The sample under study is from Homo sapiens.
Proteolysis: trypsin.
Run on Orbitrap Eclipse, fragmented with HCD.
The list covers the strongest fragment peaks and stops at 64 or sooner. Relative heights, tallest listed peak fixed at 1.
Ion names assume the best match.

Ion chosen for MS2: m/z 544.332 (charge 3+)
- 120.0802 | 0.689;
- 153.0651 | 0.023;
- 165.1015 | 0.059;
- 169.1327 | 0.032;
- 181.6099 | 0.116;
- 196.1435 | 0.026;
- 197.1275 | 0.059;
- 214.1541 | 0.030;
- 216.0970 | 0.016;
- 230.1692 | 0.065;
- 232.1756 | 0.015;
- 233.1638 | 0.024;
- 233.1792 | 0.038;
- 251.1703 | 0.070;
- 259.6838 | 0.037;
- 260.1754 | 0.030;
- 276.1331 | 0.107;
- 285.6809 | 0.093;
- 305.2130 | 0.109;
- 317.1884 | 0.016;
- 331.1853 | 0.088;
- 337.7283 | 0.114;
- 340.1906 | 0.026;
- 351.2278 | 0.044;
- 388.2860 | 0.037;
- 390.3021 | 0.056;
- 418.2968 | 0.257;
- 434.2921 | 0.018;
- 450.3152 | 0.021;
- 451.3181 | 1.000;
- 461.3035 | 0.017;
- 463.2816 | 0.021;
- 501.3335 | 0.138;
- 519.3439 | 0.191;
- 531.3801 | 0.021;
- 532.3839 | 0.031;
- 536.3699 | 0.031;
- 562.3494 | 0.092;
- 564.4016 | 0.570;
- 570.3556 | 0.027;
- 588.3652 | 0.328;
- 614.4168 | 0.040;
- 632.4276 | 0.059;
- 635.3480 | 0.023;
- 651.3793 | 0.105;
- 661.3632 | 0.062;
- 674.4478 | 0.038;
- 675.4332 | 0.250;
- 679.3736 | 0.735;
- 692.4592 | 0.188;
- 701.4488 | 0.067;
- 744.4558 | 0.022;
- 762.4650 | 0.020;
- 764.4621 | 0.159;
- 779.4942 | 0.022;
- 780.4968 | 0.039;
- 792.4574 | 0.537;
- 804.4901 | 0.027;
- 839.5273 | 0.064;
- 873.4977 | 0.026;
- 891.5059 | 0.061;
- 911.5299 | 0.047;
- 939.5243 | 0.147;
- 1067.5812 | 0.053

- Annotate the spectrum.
  451.3181 → y1
564.4016 → y2
692.4592 → y3
839.5273 → y4
418.2968 → b1
519.3439 → b2
679.3736 → b3
792.4574 → b4
939.5243 → b5
1067.5812 → b6
434.2921 → y1-NH3
674.4478 → y3-H2O
675.4332 → y3-NH3
501.3335 → b2-H2O
661.3632 → b3-H2O
390.3021 → a1
651.3793 → a3
764.4621 → a4
911.5299 → a5
276.1331 → int. FQ
120.0802 → immonium F
305.2130 → cleaved tag

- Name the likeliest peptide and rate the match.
    [TMTpro]-LTC[Carbamidomethyl]LFQIK[TMTpro] | confident

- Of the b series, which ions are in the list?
  b1, b2, b3, b4, b5 and b6.